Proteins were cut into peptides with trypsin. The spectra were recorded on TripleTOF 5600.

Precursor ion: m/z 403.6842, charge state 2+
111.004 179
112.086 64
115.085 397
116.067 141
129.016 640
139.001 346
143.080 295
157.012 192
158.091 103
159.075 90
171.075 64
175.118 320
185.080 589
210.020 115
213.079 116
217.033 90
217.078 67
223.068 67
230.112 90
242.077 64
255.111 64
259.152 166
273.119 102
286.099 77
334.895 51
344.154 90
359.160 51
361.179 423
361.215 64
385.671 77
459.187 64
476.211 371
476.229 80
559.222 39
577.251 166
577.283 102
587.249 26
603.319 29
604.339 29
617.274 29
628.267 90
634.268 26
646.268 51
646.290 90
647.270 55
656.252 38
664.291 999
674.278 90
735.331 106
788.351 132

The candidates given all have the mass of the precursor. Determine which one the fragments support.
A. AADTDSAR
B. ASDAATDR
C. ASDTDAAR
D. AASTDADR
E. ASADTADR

Answer: D, AASTDADR. In terms of matched b and y ions, the counts are 5 for A, 3 for B, 3 for C, 8 for D and 6 for E.

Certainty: 99%
Fragment annotation:
- y1, 175.118
- y3, 361.179
- y4, 476.211
- y5, 577.251
- y6, 664.291
- y7, 735.331
- b2, 143.080
- b3, 230.112
- y1-NH3, 158.091
- y2-NH3, 273.119
- y3-NH3, 344.154
- y4-NH3, 459.187
- y6-H2O, 646.290
- y6-NH3, 647.270
- y7-H2O²⁺, 359.160
- a2, 115.085
- int. AS, 159.075
- Imm-R-NH3, 112.086